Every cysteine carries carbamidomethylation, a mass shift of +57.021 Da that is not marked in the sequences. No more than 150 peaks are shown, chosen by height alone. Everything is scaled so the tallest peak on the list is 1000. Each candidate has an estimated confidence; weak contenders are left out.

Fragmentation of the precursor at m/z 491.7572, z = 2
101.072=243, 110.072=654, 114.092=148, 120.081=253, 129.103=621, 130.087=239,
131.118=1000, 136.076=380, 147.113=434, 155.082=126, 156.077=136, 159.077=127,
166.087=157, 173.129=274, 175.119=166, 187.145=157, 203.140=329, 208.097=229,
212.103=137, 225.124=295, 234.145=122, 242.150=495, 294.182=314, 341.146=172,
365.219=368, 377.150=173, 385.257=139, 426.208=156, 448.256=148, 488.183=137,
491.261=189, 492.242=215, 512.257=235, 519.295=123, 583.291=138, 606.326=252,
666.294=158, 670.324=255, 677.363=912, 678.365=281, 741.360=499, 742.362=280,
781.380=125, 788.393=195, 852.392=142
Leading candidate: IQASAM(+15.99)AFK (99%)
PTMs: oxidation on M6 | Calculated mass: 981.4954 Da | Mass error: +4.6 ppm | Explained intensity: 56% | Backbone bonds with an ion: 7 of 8 | Protein: Transgelin (TAGLN2, F6QXN5) | Protein positions: 100-108 | Protein's organism: Equus caballus
Assigned peaks:
147.113 y1
294.182 y2
365.219 y3
512.257 y4
583.291 y5
670.324 y6
741.360 y7
242.150 b2
129.103 y1-H2O
130.087 y1-NH3
448.256 y4-CH4SO
519.295 y5-CH4SO
606.326 y6-CH4SO
677.363 y7-CH4SO
852.392 y8-NH3
426.208 y8-H2O²⁺
225.124 b2-NH3
377.150 internal-ASAM(+15.99)
101.072 Q immonium
120.081 F immonium
678.365 y7-CH4SO M+1
742.362 y7 M+1

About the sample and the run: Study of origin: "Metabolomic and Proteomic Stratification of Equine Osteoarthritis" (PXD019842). The sample material stems from Equus caballus. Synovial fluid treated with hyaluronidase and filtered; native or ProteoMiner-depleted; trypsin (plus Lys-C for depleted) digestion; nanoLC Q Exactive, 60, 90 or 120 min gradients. Proteins were proteolysed with trypsin. Analysis was carried out on Q Exactive.